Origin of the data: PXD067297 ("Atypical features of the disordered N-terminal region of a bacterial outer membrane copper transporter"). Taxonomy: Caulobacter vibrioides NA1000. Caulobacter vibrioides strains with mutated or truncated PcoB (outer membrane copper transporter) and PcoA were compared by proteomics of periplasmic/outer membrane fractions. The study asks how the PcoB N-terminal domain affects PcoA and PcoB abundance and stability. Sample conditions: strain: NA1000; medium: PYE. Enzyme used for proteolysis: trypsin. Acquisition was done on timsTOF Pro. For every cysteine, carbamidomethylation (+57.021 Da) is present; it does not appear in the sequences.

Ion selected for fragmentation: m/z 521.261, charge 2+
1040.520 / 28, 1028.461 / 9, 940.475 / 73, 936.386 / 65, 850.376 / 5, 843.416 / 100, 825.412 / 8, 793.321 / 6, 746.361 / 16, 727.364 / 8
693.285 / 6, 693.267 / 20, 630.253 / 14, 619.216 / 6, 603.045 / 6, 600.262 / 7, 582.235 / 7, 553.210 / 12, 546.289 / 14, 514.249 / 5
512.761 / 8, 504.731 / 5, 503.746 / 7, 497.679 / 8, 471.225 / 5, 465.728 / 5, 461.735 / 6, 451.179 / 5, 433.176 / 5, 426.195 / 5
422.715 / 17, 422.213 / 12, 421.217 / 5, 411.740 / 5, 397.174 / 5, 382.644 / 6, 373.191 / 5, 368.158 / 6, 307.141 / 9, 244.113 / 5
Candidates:
1) TPPAESSQPK	90%
Modified residues: none | Calculated mass: 1040.5138 Da | Matched intensity: 44% | Backbone bonds with an ion: 4 of 9 | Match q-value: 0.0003 | Protein match: Cell division protein FtsN (ftsN, B8GX61) | Precursor neutral mass: 1040.507 Da
Assigned peaks: y8++ (422.213); y9-H2O++ (461.735); parent-NH3++ (512.761); y5+ (546.289); internal PAESSQ (600.262); y7+ (746.361); y8-H2O+ (825.412); y8+ (843.416); y9+ (940.475)